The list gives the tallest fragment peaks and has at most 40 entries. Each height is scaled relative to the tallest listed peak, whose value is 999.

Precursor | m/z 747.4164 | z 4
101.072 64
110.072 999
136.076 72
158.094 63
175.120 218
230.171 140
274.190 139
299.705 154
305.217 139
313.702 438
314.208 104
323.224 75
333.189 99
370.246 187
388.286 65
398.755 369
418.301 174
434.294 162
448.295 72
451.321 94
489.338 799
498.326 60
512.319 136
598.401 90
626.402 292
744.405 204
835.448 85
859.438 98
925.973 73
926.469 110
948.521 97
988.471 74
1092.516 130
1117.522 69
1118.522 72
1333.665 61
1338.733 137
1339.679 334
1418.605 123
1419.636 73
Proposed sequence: (+304.21)-LAHLGVQIK(+304.21)GEDEEDNNLEVR (confidence 0.90)
Modified residues: a TMTpro tag on the N-terminus and a TMTpro tag on K9; Molecular formula: C116[13C]14H214N32[15N]4O43; Monoisotopic mass: 2985.6017 Da; Precursor mass error: +11.7 ppm; Explained intensity: 72%; Taxon: Mus musculus; Measured neutral mass: 2985.636 Da
Explained peaks:
175.12,y1
274.19,y2
744.41,y6
859.44,y7
988.47,y8
1117.52,y9
1418.61,y12
925.97,y13++
418.30,b1
489.34,b2
626.40,b3
313.70,b3++
370.25,b4++
398.76,b5++
448.30,b6++
512.32,b7++
158.09,y1-NH3
598.40,a3
101.07,Imm-Q
110.07,Imm-H
305.22,cleaved tag
926.47,y13++ isotope
1118.52,y9 isotope

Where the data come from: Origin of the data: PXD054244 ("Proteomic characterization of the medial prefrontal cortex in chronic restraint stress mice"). This sample is of Mus musculus origin. Sample conditions: material: medial prefrontal cortex. The protease here was trypsin. Mass spectrometer used: Orbitrap Fusion Lumos.